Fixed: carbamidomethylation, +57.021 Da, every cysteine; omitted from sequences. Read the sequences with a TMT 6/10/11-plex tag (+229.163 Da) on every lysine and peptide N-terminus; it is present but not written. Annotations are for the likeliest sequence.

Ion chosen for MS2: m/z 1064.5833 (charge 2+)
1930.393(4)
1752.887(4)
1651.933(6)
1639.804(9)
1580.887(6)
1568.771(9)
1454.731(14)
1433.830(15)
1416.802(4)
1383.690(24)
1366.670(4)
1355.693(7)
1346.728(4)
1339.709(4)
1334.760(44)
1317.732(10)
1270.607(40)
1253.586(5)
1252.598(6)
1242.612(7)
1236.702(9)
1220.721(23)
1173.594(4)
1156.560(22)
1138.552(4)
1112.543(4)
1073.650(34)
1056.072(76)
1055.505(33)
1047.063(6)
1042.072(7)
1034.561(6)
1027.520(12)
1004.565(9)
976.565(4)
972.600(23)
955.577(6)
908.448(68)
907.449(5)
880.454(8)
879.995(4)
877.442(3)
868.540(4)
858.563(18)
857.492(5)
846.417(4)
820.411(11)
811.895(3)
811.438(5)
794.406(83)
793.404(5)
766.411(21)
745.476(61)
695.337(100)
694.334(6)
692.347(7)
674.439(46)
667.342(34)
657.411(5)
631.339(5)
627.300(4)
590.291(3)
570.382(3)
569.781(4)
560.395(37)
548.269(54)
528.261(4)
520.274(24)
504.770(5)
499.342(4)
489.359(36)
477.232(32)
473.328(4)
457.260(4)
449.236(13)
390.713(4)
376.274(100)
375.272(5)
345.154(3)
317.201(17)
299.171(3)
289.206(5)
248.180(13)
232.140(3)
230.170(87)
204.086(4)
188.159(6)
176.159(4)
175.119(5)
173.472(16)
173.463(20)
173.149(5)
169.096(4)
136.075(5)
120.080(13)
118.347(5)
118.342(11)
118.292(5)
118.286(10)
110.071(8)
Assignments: y1 +K at 376.274 | y2 +I at 489.359 | y3 +A at 560.395 | y4 +N at 674.439 | y5 +A at 745.476 | y6 +I at 858.563 | y7 +N at 972.600 | y8 +T at 1073.650 | y9 +F at 1220.721 | y10 +N at 1334.760 | y11 +V at 1433.830 | y12 +F at 1580.887 | y13 +A at 1651.933 | b1 +S at 317.201 | b2 +C at 477.232 | b3 +A at 548.269 | b4 +F at 695.337 | b5 +V at 794.406 | b6 +N at 908.448 | b8 +FT at 1156.560 | b9 +N at 1270.607 | b10 +I at 1383.690 | b11 +A at 1454.731 | b12 +N at 1568.771 | b13 +A at 1639.804 | b14 +I at 1752.887 | y4-NH3 at 657.411 | y7-NH3 at 955.577 | y10-NH3 at 1317.732 | y11-NH3 at 1416.802 | b8-H2O at 1138.552 | b9-H2O at 1252.598 | b9-NH3 at 1253.586 | b10-NH3 at 1366.670 | a1 at 289.206 | a2 at 449.236 | a3 at 520.274 | a4 at 667.342 | a5 at 766.411 | a6 at 880.454 | a9 at 1242.612 | a10 at 1355.693 | precursor-NH3++ at 1056.072 | int. NIA at 299.171 | F immonium at 120.080 | whole tag at 230.170
Assignment: SCAFVNFTNIANAIK - 99%
Formula: C90[13C]8H156N22[15N]2O26S; Explained intensity: 79%; Cleavages seen: 14 of 14; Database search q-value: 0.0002; Source protein: RNA recognition motif-containing protein (CTHT_0069940, G0SHG5); Protein positions: 549-563; Taxon: Chaetomium thermophilum

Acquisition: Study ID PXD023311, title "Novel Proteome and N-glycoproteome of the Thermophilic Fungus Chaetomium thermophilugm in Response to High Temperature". The sample originates from Thermochaetoides thermophila. Recorded for this sample: strain: CGMCC 3.17990; material: mycelium; medium: CCM medium; time: 3 days growth; temperature: 30, 50 and 55 °C mixed in one TMT set; fraction: 15. Proteins were digested with trypsin. These are HCD spectra acquired on Q Exactive Plus.